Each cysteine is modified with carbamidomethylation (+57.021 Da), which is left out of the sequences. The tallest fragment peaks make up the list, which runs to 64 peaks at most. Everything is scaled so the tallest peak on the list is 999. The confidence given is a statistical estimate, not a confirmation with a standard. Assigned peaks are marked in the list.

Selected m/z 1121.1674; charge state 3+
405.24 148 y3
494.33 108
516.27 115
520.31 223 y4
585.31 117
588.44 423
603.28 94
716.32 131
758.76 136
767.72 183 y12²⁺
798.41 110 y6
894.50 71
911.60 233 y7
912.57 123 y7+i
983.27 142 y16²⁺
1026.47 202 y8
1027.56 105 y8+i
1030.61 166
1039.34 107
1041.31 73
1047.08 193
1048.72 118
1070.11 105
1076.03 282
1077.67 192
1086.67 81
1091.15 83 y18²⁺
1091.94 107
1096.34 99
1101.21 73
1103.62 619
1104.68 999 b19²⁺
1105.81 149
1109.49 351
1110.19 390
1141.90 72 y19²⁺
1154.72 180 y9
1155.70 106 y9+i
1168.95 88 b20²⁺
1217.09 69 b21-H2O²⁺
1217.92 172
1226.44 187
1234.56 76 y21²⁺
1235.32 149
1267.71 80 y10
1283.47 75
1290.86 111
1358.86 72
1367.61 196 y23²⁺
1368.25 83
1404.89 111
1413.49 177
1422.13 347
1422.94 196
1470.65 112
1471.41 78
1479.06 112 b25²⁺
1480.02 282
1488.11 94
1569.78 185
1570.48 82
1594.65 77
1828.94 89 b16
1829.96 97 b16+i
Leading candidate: HSFQEHQSVTSETNTDEHIKDIYDDTER
Probability correct: 99%
PTMs: none
Elemental formula: C140H209N41O56
Mass error: +1.1 ppm

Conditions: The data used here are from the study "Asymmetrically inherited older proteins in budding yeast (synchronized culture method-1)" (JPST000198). Sample species: Saccharomyces cerevisiae. Recorded for this sample: material: mother cells; treatment: alpha-factor synchronization; time: one cell cycle after G1 release; fraction: fraction 4. Protease: trypsin. The experiment used LTQ Orbitrap as its mass spectrometer. Fragment m/z values are accurate only to about 0.5.